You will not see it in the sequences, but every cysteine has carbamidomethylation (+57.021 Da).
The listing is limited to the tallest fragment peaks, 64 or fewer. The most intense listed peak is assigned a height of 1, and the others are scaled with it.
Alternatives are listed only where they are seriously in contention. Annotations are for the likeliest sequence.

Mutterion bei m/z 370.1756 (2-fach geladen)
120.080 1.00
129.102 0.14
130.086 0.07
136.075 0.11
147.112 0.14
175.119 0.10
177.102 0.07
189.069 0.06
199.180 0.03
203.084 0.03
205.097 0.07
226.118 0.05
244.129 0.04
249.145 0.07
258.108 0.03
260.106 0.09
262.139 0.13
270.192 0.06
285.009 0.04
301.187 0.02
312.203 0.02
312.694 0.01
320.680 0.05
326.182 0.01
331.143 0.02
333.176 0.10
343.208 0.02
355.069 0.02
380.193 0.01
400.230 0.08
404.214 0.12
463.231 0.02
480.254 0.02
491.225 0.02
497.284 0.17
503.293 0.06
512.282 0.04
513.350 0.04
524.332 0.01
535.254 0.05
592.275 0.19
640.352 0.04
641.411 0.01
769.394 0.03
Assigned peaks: 147.112 is y1 +K; 262.139 is y2 +D; 333.176 is y3 +A; 404.214 is y4 +A; 535.254 is y5 +M; 592.275 is y6 +G; 205.097 is b2 +FG; 129.102 is y1-H2O; 130.086 is y1-NH3; 244.129 is y2-H2O; 177.102 is a2; 189.069 is internal GM; 203.084 is internal MA; 258.108 is internal AAD; 260.106 is internal GMA; 331.143 is internal GMAA; 120.080 is imm(F)
Possible peptides:
1) FGMAADK: very high
Modifications: none | Chemical formula: C32H50N8O10S | Mass error: -0.6 ppm | Bond coverage: 6 of 6 | Measured neutral mass: 738.337 Da | Peptide ends: one end was not made by the enzyme | Order not fixed by the main ion series: none

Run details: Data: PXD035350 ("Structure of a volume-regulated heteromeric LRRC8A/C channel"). The study covers Homo sapiens and Mus musculus. The proteins underwent trypsin digestion. Acquisition was done on Orbitrap Exploris 480.